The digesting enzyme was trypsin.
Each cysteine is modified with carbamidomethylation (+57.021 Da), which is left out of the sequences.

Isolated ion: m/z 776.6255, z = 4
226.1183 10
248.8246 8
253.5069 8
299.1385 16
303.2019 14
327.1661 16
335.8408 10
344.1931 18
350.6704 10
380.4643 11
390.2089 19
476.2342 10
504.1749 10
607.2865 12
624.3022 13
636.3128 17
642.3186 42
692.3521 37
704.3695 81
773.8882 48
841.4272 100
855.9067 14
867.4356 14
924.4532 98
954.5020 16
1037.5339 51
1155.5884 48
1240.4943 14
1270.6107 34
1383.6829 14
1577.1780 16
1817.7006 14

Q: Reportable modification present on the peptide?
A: No modifications to list.

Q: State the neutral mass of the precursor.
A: 3102.473 Da, found by subtracting 1.00728 from the m/z and multiplying the difference by 4.

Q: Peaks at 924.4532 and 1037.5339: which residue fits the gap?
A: The difference is 113.0807, which corresponds to leucine or isoleucine (L/I), residue mass 113.0841.

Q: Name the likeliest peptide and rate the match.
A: KTNPNSPQGIQDNYYIDSNIHSQVQSR - almost certain, 99%

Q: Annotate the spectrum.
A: 390.2089: y3, 704.3695: y6, 841.4272: y7, 954.5020: y8, 1155.5884: y10, 1270.6107: y11, 1383.6829: y12, 692.3521: y12++, 773.8882: y13++, 344.1931: b3, 642.3186: b6, 867.4356: b8, 924.4532: b9, 1037.5339: b10, 327.1661: b3-NH3, 624.3022: b6-H2O, 226.1183: int. PQ